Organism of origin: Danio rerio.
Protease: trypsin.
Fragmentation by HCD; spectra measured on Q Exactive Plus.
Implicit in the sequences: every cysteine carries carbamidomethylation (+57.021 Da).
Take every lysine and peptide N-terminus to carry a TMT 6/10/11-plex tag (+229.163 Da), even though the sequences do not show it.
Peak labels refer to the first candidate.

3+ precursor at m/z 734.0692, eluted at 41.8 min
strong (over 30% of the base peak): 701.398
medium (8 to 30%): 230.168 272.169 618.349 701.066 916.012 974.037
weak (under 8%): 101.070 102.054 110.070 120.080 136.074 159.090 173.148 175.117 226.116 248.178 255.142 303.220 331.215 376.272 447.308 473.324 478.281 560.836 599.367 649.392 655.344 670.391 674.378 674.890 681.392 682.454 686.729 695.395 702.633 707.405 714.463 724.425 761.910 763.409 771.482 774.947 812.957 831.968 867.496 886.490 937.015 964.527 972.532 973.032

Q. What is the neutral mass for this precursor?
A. Neutral mass = 3 × (m/z − 1.00728) = 2199.186 Da.

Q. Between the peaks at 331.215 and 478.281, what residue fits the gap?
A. The difference is 147.066, which corresponds to phenylalanine (F), residue mass 147.068.

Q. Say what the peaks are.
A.
m/z 120.08: F immonium
m/z 175.12: y1
m/z 230.17: whole tag
m/z 255.14: y2-NH3
m/z 272.17: y2
m/z 303.22: a1
m/z 331.22: b1
m/z 478.28: b2
m/z 560.84: b6^2
m/z 618.35: b7^2
m/z 655.34: y6-H3PO4
m/z 670.39: y10-H3PO4^2
m/z 674.89: b8^2
m/z 701.40: prec-H3PO4^3
m/z 724.43: b9^2
m/z 763.41: b5
m/z 774.95: b10^2
m/z 812.96: y13-H3PO4^2
m/z 831.97: b11^2
m/z 867.50: y8-H3PO4
m/z 886.49: y14-H3PO4^2
m/z 916.01: b13-H3PO4^2

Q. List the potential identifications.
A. TFGLDKDLVTNVS(+79.97)PR
Est. probability: 0.90

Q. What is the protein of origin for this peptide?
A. Dihydropyrimidine dehydrogenase [NADP(+)] (dpyd, Q6NYG8), residues 575 to 589.

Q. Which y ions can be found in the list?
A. y1 and y2.

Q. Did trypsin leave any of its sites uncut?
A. Yes: after K6 (1 in all).